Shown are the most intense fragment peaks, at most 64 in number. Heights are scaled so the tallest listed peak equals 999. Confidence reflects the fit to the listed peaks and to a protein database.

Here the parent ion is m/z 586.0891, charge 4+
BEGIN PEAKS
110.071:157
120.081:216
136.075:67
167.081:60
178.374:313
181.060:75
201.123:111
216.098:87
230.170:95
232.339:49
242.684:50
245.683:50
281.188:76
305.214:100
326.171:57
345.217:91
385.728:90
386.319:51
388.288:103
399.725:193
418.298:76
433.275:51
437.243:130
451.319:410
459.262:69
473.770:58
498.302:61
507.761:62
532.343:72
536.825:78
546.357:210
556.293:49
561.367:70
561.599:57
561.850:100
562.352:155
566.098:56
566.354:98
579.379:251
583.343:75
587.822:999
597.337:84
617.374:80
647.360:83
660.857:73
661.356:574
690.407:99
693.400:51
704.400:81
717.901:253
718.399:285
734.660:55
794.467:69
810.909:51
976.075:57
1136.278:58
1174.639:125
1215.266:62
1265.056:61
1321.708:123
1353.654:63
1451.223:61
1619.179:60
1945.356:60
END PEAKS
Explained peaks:
- 451.319: y1 +K(tmtpro)
- 579.379: y2 +Q
- 794.467: y4 +SQ
- 345.217: b3^2+ +(tmtpro)-RLD
- 473.770: b5^2+ +QE
- 1174.639: b7 +LD
- 587.822: b7^2+
- 1321.708: b8 +F
- 661.356: b8^2+
- 717.901: b9^2+ +I
- 561.367: y2-H2O
- 562.352: y2-NH3
- 690.407: y3-NH3
- 201.123: internal LS
- 216.098: internal SQ
- 120.081: Imm-F
- 305.214: whole tag
- 718.399: b9^2+ M+1
Best match: (tmtpro)-RLDQELDFILSQQK(tmtpro) (very strong, 99%)
PTMs: a TMTpro tag on the N-terminus and a TMTpro tag on K14; Chemical formula: C92[13C]14H175N23[15N]4O31; Calculated monoisotopic mass: 2340.3298 Da; Mass error: -1.1 ppm; Share of listed intensity explained: 52%; Bonds covered: 8 of 13; Taxon: Mus musculus; Measured neutral mass: 2340.327 Da; Stretches of unproven order: R1-D3, Q4-E5, L6-D7, S11-Q12

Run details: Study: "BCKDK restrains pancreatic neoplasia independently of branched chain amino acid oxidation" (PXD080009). The sample was obtained from Mus musculus. Sample conditions: material: pancreas tissue; extract: phosphopeptide enrichment (Fe-NTA). Protein cleavage by trypsin. MS2 spectra: HCD, acquired on Orbitrap Fusion Lumos.